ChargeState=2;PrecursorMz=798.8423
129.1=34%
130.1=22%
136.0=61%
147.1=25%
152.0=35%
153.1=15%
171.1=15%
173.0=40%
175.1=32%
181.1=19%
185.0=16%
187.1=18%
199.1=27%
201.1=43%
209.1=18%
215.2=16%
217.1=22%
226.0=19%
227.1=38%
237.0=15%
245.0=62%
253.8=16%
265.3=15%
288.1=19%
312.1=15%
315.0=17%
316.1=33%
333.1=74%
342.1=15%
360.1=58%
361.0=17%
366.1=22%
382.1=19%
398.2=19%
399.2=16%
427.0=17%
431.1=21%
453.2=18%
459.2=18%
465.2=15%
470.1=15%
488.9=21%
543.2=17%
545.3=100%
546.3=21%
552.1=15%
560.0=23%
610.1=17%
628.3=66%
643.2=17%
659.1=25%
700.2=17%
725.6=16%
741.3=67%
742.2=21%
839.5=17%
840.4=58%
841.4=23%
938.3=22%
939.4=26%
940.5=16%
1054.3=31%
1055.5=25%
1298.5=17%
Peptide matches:
#1 AEDEDVVLT(ph)PDGTR (confidence 0.99)
PTMs: phosphorylation on T9
Elemental formula: C62H102N17O30P
Calculated mass: 1595.6716 Da
Mass error: -1.0 ppm
From protein: Partitioning defective 3 homolog (Pard3, Q99NH2)
Protein positions: 571-584
Neutral mass: 1595.670 Da
Peak labels: 173.0 [a2]; 175.1 [y1]; 201.1 [b2]; 288.1 [a3]; 316.1 [b3]; 333.1 [y3]; 427.0 [b4-H2O]; 545.3 [y5]; 546.3 [y5 M+1]; 628.3 [y6-H3PO4]; 659.1 [b6]; 741.3 [y7-H3PO4]; 742.2 [y7-H3PO4 M+1]; 839.5 [y7]; 840.4 [y8-H3PO4]; 841.4 [y8-H3PO4 M+1]; 938.3 [y8]; 939.4 [y9-H3PO4]; 940.5 [y9-H3PO4 M+1]; 1298.5 [y12-H3PO4]

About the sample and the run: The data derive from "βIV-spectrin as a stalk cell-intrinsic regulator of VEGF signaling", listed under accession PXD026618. Origin (species): Mus musculus. The sample: material: endothelial cells; extract: phosphopeptide enrichment, TiO2. The experiment used Orbitrap Fusion Lumos as its mass spectrometer. Fragment m/z values are accurate only to about 0.5.